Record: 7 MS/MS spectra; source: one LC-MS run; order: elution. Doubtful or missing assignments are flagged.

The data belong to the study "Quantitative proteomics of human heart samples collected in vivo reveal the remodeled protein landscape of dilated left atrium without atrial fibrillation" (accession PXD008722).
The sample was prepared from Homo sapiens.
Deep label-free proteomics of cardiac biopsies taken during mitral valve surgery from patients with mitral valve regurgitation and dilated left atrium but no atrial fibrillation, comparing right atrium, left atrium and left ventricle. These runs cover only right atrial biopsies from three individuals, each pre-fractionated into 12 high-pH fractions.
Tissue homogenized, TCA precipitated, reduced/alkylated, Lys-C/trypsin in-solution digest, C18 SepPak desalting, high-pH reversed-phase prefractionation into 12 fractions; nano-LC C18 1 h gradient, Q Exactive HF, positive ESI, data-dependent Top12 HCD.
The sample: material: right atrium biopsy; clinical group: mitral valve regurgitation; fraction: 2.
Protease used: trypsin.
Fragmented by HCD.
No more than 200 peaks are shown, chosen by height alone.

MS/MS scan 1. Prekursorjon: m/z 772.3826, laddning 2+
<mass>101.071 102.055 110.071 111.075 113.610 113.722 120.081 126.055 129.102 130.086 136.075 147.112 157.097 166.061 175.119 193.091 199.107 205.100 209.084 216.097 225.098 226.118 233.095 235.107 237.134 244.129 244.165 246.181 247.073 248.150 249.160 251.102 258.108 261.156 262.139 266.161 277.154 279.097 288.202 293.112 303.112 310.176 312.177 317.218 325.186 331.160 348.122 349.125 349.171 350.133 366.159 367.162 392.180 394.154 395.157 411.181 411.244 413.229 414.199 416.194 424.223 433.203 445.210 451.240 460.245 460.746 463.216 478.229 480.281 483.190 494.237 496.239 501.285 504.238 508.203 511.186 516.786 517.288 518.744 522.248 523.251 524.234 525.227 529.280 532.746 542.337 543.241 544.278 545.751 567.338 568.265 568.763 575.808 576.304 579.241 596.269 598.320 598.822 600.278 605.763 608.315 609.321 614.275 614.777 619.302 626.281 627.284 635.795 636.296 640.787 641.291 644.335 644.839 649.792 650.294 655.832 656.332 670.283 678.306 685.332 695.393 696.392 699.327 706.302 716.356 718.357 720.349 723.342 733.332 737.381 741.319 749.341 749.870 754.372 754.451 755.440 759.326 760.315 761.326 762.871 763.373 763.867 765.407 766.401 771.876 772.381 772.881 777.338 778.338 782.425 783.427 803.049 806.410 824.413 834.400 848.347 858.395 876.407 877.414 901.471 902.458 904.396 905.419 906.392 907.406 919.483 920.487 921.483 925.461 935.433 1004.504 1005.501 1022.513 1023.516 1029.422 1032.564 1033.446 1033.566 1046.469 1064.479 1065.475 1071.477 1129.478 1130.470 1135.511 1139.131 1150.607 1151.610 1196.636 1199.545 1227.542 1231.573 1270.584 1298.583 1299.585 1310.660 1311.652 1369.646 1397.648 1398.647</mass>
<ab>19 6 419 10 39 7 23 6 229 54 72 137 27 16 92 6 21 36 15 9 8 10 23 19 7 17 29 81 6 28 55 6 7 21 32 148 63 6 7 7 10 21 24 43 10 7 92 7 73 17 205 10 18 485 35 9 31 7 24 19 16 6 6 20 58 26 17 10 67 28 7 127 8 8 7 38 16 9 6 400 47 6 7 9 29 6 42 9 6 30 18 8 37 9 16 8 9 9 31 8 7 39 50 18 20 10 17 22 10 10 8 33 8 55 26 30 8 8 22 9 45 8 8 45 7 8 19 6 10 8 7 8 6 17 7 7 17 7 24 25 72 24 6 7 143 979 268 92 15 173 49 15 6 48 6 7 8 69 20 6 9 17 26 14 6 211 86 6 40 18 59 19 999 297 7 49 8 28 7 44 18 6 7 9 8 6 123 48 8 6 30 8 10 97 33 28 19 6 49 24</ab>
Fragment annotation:
ion	m/z
y1	147.112
y2	246.181
y3	317.218
y4	480.281
y5	609.321
y6	737.381
y7	824.413
y8	925.461
y9	1022.513
y10	1150.607
y10^2+	575.808
y11^2+	644.335
b3	394.154
b4	522.248
b5	619.302
b6	720.349
b8	935.433
b9	1064.479
b9^2+	532.746
b10	1227.542
b10^2+	614.275
b11	1298.583
b11^2+	649.792
b12	1397.648
b12^2+	699.327
y1-H2O	129.102
y1-NH3	130.086
y7-H2O	806.410
y9-H2O	1004.504
b4-H2O	504.238
b9-H2O	1046.469
b9-NH3^2+	524.234
b10-NH3^2+	605.763
b11-H2O^2+	640.787
a3	366.159
a10	1199.545
a11	1270.584
a12	1369.646
prec-H2O^2+	763.373
prec^2+	772.381
PT internal	199.107
SQ internal	216.097
YA internal	235.107
QE internal	258.108
HK internal	266.161
EY internal	293.112
PTSQ internal	414.199
EYAV internal	463.216
SQEY internal	508.203
PTSQE internal	543.241
PTSQEY internal	706.302
imm. Q	101.071
imm. E	102.055
imm. H	110.071
imm. Y	136.075
imm. H iso1	111.075
a3 iso1	367.162
b3 iso1	395.157
b4 iso1	523.251
b10^2+ iso1	614.777
b11-H2O^2+ iso1	641.291
y11^2+ iso1	644.839
b11^2+ iso1	650.294
prec^2+ iso1	772.881
y9-H2O iso1	1005.501
y9 iso1	1023.516
b9 iso1	1065.475
y10 iso1	1151.610
b11 iso1	1299.585
b12 iso1	1398.647
Ranking:
  C(pyrocam)IHKPTSQEYAVK - 0.75
  another sequence or form - 0.25
Precursor neutral mass: 1542.751 Da

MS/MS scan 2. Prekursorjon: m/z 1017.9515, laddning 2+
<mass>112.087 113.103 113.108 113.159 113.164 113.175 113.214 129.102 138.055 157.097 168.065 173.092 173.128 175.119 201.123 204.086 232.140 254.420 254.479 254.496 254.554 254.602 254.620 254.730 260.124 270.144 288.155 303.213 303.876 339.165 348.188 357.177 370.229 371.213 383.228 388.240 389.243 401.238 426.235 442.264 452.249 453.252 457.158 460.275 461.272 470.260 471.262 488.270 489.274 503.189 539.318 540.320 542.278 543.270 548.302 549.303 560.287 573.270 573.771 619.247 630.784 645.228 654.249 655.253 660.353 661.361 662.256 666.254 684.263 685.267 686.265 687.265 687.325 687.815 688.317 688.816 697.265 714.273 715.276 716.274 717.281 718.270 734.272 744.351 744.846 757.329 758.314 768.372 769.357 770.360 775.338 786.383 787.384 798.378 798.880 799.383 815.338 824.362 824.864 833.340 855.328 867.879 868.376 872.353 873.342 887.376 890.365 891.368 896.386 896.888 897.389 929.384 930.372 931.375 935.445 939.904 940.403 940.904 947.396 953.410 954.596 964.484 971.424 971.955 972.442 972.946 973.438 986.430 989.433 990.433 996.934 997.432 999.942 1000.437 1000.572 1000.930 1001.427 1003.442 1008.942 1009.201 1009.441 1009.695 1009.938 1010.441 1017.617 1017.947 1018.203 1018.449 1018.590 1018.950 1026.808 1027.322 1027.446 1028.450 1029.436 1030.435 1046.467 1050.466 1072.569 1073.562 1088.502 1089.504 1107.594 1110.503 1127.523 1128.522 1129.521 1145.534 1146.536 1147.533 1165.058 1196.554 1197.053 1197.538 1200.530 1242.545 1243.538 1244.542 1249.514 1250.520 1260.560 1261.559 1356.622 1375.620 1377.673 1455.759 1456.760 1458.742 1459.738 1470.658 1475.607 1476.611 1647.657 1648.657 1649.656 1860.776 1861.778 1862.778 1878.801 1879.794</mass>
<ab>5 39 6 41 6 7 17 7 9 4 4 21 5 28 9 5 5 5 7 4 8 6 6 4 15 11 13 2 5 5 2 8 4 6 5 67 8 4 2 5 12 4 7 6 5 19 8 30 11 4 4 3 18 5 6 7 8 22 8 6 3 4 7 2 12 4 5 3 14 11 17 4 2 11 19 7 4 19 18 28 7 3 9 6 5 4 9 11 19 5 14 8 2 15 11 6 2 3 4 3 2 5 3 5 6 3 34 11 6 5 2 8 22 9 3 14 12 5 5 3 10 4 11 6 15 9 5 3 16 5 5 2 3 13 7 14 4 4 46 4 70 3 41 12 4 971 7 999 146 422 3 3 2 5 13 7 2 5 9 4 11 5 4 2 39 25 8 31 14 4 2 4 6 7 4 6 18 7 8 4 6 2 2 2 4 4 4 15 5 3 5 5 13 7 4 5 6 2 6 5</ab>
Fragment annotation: no ion series assigned
Ranking: no reliable match
Precursor neutral mass: 2033.888 Da

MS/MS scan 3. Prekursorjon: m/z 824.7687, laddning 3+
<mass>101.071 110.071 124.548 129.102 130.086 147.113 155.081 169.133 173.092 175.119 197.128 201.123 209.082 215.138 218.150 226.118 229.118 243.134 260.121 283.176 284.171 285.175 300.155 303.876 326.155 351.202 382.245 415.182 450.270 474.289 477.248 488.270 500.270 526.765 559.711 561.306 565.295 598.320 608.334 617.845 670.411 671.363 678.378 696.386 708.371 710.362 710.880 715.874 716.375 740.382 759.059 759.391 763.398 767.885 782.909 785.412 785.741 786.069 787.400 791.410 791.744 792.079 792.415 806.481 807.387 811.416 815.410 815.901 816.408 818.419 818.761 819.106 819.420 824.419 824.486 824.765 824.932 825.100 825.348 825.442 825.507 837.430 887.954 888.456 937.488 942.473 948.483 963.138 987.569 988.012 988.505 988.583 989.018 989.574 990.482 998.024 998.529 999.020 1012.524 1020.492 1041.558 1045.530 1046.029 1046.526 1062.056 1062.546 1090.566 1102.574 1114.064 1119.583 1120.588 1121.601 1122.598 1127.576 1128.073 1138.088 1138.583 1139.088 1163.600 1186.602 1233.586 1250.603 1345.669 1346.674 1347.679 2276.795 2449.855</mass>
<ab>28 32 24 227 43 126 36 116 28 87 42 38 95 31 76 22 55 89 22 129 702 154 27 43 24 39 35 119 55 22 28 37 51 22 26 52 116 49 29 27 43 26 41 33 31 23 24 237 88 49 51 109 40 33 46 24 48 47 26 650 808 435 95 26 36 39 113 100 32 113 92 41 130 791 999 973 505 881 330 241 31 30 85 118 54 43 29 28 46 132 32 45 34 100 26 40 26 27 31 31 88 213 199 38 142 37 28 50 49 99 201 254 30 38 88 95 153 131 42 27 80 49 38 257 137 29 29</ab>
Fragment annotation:
ion	m/z
y1	147.113
y2	218.150
y4	477.248
y9	990.482
y13^2+	715.874
y15^2+	837.430
y16^2+	887.954
y17^2+	937.488
y18^2+	988.012
y19^2+	1045.530
y21^2+	1138.088
y21^3+	759.059
y22^2+	1186.602
y22^3+	791.410
b2	197.128
b4	382.245
b6	598.320
b10	1041.558
b19^2+	998.024
b20^2+	1062.056
b21^2+	1127.576
y1-H2O	129.102
y1-NH3	130.086
y2-NH3	201.123
b11-NH3	1138.583
a2	169.133
prec-H2O^3+	818.419
PGK internal	283.176
imm. Q	101.071
y13^2+ iso1	716.375
y21^3+ iso1	759.391
y22^3+ iso1	791.744
y22^3+ iso2	792.079
y22^3+ iso3	792.415
y16^2+ iso1	888.456
y18^2+ iso1	988.505
b19^2+ iso1	998.529
y19^2+ iso1	1046.029
y19^2+ iso2	1046.526
b21^2+ iso1	1128.073
Ranking:
  VPGKDTVTKDNGIRPSSLEQMAK via the M+1 peak - 0.99
PTMs: none
Calculated mass: 2470.2850 Da
Explained intensity: 34%
Source protein: Trifunctional enzyme subunit beta, mitochondrial (HADHB, P55084)
Precursor neutral mass: 2471.284 Da (M+1 peak)

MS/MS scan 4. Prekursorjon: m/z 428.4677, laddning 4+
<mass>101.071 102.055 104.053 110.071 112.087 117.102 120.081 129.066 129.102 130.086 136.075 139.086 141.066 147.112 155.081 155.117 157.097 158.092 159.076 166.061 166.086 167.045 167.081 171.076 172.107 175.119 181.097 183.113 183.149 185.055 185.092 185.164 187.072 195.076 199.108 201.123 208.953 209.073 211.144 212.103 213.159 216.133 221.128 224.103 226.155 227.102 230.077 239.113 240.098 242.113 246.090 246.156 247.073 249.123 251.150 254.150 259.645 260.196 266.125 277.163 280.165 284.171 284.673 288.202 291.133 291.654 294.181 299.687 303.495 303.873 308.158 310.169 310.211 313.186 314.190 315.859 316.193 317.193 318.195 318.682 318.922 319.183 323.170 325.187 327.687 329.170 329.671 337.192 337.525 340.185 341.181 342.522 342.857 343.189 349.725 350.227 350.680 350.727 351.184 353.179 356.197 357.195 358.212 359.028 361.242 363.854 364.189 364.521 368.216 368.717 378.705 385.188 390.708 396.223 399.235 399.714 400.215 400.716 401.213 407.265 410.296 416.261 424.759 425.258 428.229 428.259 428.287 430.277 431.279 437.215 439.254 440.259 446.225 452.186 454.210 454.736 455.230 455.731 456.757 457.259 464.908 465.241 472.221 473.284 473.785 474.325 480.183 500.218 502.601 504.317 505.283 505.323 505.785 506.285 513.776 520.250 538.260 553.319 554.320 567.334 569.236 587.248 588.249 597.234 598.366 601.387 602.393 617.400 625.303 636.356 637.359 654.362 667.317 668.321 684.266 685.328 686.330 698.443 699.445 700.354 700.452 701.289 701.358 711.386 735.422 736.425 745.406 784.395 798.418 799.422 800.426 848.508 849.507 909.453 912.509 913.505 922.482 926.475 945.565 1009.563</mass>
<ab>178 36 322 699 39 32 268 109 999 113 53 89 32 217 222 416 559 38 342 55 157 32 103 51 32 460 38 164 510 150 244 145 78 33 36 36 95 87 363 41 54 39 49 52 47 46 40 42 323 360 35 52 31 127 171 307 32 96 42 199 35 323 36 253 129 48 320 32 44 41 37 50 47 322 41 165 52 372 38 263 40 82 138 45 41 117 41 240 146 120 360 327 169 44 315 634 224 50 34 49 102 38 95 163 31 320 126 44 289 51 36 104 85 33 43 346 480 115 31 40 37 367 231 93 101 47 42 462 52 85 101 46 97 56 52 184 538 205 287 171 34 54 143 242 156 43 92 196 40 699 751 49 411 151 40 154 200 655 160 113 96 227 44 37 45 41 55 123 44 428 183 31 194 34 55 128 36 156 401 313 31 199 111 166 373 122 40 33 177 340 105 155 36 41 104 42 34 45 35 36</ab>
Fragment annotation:
ion	m/z
y1	175.119
y2	288.202
y3	416.261
y4	553.319
y4^2+	277.163
y5	700.354
y5^2+	350.680
y6	799.422
y6^2+	400.215
y7	912.509
y7^2+	456.757
y8	1009.563
y8^2+	505.283
y8^3+	337.192
b2	185.092
b3	242.113
b4	341.181
b5	472.221
b6	587.248
b7	701.289
y1-NH3	158.092
y3-NH3	399.235
y5-CH4SO	636.356
y5-CH4SO^2+	318.682
y6-CH4SO	735.422
y6-CH4SO^2+	368.216
y7-CH4SO	848.508
y7-CH4SO^2+	424.759
y8-CH4SO	945.565
y8-CH4SO^2+	473.284
b2-H2O	167.081
b3-H2O	224.103
b4-H2O	323.170
b5-H2O	454.210
b6-H2O	569.236
b7-NH3	684.266
a2	157.097
a4	313.186
PGV internal	254.150
PLV internal	310.211
NPL internal	325.187
PGVM internal	385.188
PGVMD internal	500.218
imm. Q	101.071
imm. M	104.053
imm. H	110.071
imm. R-NH3	112.087
a4 iso1	314.190
y5-CH4SO^2+ iso1	319.183
y8^3+ iso1	337.525
y5^2+ iso1	351.184
y6-CH4SO^2+ iso1	368.717
y6^2+ iso1	400.716
y7-CH4SO^2+ iso1	425.258
y7^2+ iso1	457.259
y8-CH4SO^2+ iso1	473.785
y8^2+ iso1	505.785
y8^2+ iso2	506.285
y4 iso1	554.320
b6 iso1	588.249
y5-CH4SO iso1	637.359
y5 iso1	701.358
y6-CH4SO iso1	736.425
y6 iso1	800.426
y7-CH4SO iso1	849.507
y7 iso1	913.505
Ranking:
  SPGVMDNPLVM(ox)HQLR via the M+1 peak - 0.99
PTMs: oxidation on M11
Calculated mass: 1708.8389 Da
Explained intensity: 45%
Source protein: Myosin-7 (MYH7, P12883)
Precursor neutral mass: 1709.842 Da (M+1 peak)

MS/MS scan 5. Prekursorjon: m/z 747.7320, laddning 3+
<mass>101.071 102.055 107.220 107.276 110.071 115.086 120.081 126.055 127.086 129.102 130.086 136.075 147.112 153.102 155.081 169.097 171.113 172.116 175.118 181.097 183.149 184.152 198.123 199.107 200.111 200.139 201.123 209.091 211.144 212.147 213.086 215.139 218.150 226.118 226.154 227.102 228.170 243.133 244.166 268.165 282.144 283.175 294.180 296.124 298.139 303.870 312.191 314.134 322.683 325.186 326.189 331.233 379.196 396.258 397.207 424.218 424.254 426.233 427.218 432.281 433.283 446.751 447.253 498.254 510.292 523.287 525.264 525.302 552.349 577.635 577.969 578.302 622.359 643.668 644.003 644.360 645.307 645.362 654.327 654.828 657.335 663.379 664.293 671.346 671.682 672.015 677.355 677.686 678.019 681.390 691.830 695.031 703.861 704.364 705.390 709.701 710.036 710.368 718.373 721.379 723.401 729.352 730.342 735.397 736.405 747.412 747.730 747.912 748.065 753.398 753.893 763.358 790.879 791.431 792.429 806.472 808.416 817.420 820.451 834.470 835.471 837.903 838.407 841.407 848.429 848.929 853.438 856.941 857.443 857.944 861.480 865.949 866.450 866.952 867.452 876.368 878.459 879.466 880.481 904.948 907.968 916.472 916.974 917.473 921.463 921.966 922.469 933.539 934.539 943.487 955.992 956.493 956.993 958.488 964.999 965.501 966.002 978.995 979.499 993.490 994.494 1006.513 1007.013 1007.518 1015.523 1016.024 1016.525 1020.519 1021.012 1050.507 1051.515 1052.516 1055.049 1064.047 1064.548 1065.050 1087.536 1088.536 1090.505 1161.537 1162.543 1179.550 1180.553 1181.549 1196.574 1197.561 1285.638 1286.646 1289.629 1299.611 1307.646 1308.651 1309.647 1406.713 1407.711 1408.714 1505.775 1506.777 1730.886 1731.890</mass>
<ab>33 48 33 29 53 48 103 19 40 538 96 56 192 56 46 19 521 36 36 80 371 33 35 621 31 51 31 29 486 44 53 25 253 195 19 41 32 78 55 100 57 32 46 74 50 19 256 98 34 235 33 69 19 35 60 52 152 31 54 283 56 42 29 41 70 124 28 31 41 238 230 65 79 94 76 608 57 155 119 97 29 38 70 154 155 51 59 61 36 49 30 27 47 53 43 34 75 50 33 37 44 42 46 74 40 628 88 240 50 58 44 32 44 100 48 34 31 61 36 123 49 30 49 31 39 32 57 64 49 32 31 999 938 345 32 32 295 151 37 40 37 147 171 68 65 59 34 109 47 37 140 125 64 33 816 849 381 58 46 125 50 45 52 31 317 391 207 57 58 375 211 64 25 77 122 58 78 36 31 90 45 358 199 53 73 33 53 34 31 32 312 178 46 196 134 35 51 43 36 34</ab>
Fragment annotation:
ion	m/z
y1	147.112
y2	218.150
y3	331.233
y4	432.281
y6	644.360
y6^2+	322.683
y7	791.431
y8	878.459
y9	993.490
y10	1050.507
y11	1179.550
y12	1307.646
y12^2+	654.327
y13	1406.713
y13^2+	703.861
y14	1505.775
y14^2+	753.398
y15^2+	817.420
y16	1730.886
y16^2+	865.949
y17^2+	916.472
y18^2+	964.999
y18^3+	643.668
y19^2+	1015.523
y19^3+	677.355
y20^2+	1064.047
y20^3+	709.701
b2	211.144
b3	312.191
b5	510.292
b7	735.397
b8	834.470
b9	933.539
b17^2+	904.948
y1-H2O	129.102
y1-NH3	130.086
y2-H2O	200.139
y2-NH3	201.123
y11-H2O	1161.537
y12-H2O	1289.629
y15-H2O^2+	808.416
y16-H2O^2+	856.941
y17-NH3^2+	907.968
y18-H2O^2+	955.992
y19-H2O^2+	1006.513
y20-H2O^2+	1055.049
b3-H2O	294.180
b7-NH3	718.373
a2	183.149
a8	806.472
PT-CO internal	171.113
PT-H2O internal	181.097
PQ-CO internal	198.123
PT internal	199.107
PD internal	213.086
TL internal	215.139
PQ internal	226.118
VK internal	228.170
PDT-H2O internal	296.124
PDT internal	314.134
PQV internal	325.186
PTPT internal	397.207
PTPQ internal	424.218
PQVV internal	424.254
TPQV internal	426.233
PDTL internal	427.218
PDTLA internal	498.254
PTPQV internal	523.287
PQVVK internal	552.349
PQVVKE internal	681.390
imm. Q	101.071
imm. E	102.055
imm. F	120.081
PT-CO internal iso1	172.116
a2 iso1	184.152
PT internal iso1	200.111
b2 iso1	212.147
PQV internal iso1	326.189
y4 iso1	433.283
y18^3+ iso1	644.003
y6 iso1	645.362
y12^2+ iso1	654.828
y19^3+ iso1	677.686
y19^3+ iso2	678.019
y13^2+ iso1	704.364
y20^3+ iso1	710.036
y20^3+ iso2	710.368
b7 iso1	736.405
y14^2+ iso1	753.893
y7 iso1	792.429
b8 iso1	835.471
y16-H2O^2+ iso1	857.443
y16-H2O^2+ iso2	857.944
y16^2+ iso1	866.450
y16^2+ iso2	866.952
y16^2+ iso3	867.452
y8 iso1	879.466
y17^2+ iso1	916.974
y17^2+ iso2	917.473
b9 iso1	934.539
y18-H2O^2+ iso1	956.493
y18-H2O^2+ iso2	956.993
y18^2+ iso1	965.501
y18^2+ iso2	966.002
y9 iso1	994.494
y19-H2O^2+ iso1	1007.013
y19-H2O^2+ iso2	1007.518
y19^2+ iso1	1016.024
y19^2+ iso2	1016.525
y10 iso1	1051.515
y10 iso2	1052.516
y20^2+ iso1	1064.548
y20^2+ iso2	1065.050
y11-H2O iso1	1162.543
y11 iso1	1180.553
y11 iso2	1181.549
y12 iso1	1308.651
y12 iso2	1309.647
y13 iso1	1407.711
y13 iso2	1408.714
y14 iso1	1506.777
y16 iso1	1731.890
Ranking:
  LPTPTPQVVKEGDSFPDTLAK via the M+1 peak - 0.99
PTMs: none
Calculated mass: 2239.1736 Da
Explained intensity: 79%
Source protein: Isoform 4 of Microtubule-associated protein 4 (MAP4, P27816-4)
Precursor neutral mass: 2240.174 Da (M+1 peak)

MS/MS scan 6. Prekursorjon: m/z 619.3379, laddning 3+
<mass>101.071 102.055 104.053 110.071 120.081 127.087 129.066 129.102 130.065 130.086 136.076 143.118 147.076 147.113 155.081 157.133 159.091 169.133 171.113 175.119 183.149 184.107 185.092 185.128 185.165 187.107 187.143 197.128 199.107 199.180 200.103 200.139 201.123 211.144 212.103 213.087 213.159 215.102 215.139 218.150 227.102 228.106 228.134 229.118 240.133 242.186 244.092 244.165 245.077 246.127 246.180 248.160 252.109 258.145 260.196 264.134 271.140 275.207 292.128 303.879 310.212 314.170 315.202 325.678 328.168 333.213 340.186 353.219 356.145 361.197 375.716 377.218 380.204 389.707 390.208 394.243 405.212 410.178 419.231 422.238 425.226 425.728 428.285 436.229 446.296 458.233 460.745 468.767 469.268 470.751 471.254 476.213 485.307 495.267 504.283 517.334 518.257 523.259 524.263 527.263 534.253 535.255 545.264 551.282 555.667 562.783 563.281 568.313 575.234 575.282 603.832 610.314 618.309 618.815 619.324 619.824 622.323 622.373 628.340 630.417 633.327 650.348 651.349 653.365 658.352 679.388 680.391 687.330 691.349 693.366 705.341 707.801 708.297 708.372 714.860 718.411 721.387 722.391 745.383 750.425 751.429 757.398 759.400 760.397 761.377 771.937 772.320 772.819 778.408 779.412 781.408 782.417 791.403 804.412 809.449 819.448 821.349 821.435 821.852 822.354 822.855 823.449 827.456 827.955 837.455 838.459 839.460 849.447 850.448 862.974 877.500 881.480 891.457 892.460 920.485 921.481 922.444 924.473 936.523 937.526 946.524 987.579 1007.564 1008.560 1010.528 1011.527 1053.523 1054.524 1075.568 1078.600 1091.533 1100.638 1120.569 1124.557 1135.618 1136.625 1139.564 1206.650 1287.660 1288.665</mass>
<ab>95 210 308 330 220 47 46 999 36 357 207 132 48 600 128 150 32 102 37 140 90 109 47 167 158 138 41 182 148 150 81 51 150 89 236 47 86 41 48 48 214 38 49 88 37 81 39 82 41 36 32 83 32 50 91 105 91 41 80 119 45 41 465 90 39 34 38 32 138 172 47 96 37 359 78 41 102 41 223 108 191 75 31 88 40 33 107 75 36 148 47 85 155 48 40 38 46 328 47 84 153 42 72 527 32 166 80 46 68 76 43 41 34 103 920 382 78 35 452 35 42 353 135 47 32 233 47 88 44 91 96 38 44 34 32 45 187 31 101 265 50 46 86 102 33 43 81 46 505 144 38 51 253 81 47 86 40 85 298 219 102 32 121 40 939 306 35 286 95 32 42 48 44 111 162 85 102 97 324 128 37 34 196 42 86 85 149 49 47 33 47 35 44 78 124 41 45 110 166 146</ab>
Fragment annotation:
ion	m/z
y1	175.119
y2	361.197
y5	778.408
y5^2+	389.707
y6	849.447
y6^2+	425.226
y7	920.485
y7^2+	460.745
b2	197.128
b7	823.449
b8	936.523
b8^2+	468.767
b9	1007.564
b9^2+	504.283
b10	1078.600
y5-NH3	761.377
y13-H2O^2+	821.435
a2	169.133
imm. E	102.055
imm. M	104.053
imm. W	159.091
y5^2+ iso1	390.208
y6^2+ iso1	425.728
b8^2+ iso1	469.268
y5 iso1	779.412
y6 iso1	850.448
y7 iso1	921.481
b8 iso1	937.526
b9 iso1	1008.560
Ranking:
  VPNENIRLAAR(cit)IM(ox)WR - 0.30
  another sequence or form - 0.70
Precursor neutral mass: 1854.992 Da

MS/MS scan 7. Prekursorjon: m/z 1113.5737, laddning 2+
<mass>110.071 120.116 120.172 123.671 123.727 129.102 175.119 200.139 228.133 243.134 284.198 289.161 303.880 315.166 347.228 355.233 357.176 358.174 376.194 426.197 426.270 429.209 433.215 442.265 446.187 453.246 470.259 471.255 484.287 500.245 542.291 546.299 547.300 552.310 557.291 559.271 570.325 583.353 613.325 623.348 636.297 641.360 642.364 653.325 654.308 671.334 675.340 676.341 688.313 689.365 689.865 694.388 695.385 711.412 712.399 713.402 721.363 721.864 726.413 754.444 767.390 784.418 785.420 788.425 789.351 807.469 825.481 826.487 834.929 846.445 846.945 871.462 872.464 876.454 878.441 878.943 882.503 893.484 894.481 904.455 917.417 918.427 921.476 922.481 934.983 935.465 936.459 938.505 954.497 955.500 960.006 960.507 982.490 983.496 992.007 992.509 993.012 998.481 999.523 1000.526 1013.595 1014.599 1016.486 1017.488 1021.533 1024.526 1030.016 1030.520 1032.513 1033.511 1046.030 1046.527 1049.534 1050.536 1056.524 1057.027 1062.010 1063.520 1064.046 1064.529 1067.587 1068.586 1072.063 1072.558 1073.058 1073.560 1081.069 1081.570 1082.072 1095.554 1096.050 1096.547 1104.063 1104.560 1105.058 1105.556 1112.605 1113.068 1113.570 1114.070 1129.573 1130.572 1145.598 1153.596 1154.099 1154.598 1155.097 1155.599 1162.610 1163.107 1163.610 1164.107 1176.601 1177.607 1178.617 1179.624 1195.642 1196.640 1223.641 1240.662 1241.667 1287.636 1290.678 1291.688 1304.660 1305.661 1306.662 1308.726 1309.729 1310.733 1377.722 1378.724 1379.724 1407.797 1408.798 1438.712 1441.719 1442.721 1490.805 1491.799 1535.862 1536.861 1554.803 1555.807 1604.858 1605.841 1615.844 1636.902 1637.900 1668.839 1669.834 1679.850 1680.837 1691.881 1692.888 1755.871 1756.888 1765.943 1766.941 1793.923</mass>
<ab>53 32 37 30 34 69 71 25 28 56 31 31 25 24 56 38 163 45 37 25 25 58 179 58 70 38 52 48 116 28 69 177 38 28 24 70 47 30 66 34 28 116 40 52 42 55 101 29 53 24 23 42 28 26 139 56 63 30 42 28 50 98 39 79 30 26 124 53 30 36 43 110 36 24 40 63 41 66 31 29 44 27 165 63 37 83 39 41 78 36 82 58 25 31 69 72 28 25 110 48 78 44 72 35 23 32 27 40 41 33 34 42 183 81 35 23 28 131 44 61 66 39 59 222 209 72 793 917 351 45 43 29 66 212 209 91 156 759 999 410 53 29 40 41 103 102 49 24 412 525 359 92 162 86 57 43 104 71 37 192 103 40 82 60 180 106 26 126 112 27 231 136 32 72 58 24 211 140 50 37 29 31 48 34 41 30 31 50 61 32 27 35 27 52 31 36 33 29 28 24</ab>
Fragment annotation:
ion	m/z
y1	175.119
y2	289.161
y3	376.194
y4	433.215
y5	546.299
y6	675.340
y7	788.425
y8	935.465
y9	1063.520
y10	1176.601
y11	1304.660
y12	1441.719
y12^2+	721.363
y13	1554.803
y14	1668.839
y14^2+	834.929
y15	1755.871
y15^2+	878.441
y16^2+	934.983
y17^2+	992.007
y18^2+	1056.524
b2	243.134
b3	357.176
b4	470.259
b5	557.291
b6	671.334
b7	784.418
b8	921.476
b9	1049.534
b10	1162.610
b11	1290.678
b14	1679.850
y8-CH4SO	871.462
y9-CH4SO	999.523
y10-CH4SO	1112.605
y11-CH4SO	1240.662
y11-NH3	1287.636
y12-CH4SO	1377.722
y12-CH4SO^2+	689.365
y13-CH4SO	1490.805
y15-CH4SO	1691.881
y15-CH4SO^2+	846.445
y17-CH4SO^2+	960.006
y17-NH3^2+	983.496
y18-CH4SO^2+	1024.526
b6-H2O	653.325
b6-NH3	654.308
b7-NH3	767.390
b8-NH3	904.455
b9-NH3	1032.513
b10-NH3	1145.598
b14-CH4SO	1615.844
a4	442.265
a8	893.484
prec-CH4SO^2+	1081.069
prec-H2O^2+	1104.063
prec-NH3^2+	1104.560
prec^2+	1113.068
NL-CO internal	200.139
NL internal	228.133
NLS internal	315.166
NLSN internal	429.209
imm. H	110.071
y5 iso1	547.300
y6 iso1	676.341
y12-CH4SO^2+ iso1	689.865
y12^2+ iso1	721.864
b7 iso1	785.420
y15-CH4SO^2+ iso1	846.945
y8-CH4SO iso1	872.464
y15^2+ iso1	878.943
a8 iso1	894.481
b8 iso1	922.481
y17-CH4SO^2+ iso1	960.507
y17^2+ iso1	992.509
y17^2+ iso2	993.012
y9-CH4SO iso1	1000.526
b9-NH3 iso1	1033.511
b9 iso1	1050.536
y18^2+ iso1	1057.027
y9 iso1	1064.529
prec-CH4SO^2+ iso1	1081.570
prec-CH4SO^2+ iso2	1082.072
prec-NH3^2+ iso1	1105.058
prec-NH3^2+ iso2	1105.556
prec^2+ iso1	1113.570
prec^2+ iso2	1114.070
b10 iso1	1163.610
y10 iso1	1177.607
y10 iso2	1178.617
y10 iso3	1179.624
y11-CH4SO iso1	1241.667
b11 iso1	1291.688
y11 iso1	1305.661
y11 iso2	1306.662
y12-CH4SO iso1	1378.724
y12-CH4SO iso2	1379.724
y12 iso1	1442.721
y13-CH4SO iso1	1491.799
y13 iso1	1555.807
y14 iso1	1669.834
y15-CH4SO iso1	1692.888
y15 iso1	1756.888
Ranking:
  IENLSNLHQLQM(ox)LELGSNR via the M+1 peak - 0.99
PTMs: oxidation on M12
Calculated mass: 2224.1270 Da
Explained intensity: 68%
Source protein: Protein phosphatase 1 regulatory subunit 7 (PPP1R7, Q15435)
Precursor neutral mass: 2225.133 Da (M+1 peak)